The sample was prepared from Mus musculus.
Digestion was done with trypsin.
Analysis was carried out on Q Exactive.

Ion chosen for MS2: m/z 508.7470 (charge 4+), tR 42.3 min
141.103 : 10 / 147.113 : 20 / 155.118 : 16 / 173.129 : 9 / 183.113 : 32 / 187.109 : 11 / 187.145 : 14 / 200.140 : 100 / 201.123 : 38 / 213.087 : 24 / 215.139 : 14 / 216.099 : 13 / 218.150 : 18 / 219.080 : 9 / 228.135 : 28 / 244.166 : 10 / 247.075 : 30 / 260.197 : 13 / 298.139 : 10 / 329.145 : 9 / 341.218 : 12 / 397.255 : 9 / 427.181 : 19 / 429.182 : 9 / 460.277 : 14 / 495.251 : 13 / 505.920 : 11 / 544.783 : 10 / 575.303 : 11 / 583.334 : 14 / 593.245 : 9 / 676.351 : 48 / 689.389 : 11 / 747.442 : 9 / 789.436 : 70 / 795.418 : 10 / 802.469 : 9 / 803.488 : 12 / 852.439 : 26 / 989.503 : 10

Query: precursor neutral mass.
(m/z − 1.00728) × 4 = 2030.959 Da.

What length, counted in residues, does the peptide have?
18 residues in total.

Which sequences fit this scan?
1. MDISAPDVDVHGPDWHLK, 0.98

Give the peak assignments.
y1 at 147.113, a2 at 219.080, b2 at 247.075, y2 at 260.197, y3 at 397.255, internal-PDVD at 427.181, b4-18 at 429.182, y8^2 at 495.251, y9^2 at 544.783, y4 at 583.334, y6 at 795.418, y7 at 852.439, y8 at 989.503

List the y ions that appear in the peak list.
y1, y2, y3, y4, y6, y7, y8 and y9.

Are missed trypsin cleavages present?
Zero.

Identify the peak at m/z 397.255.
m/z 397.255, ion y3, the last 3 residues (HLK), charge 1+.

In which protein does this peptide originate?
AHNAK nucleoprotein (Ahnak, E9Q616), residues 3948 to 3965.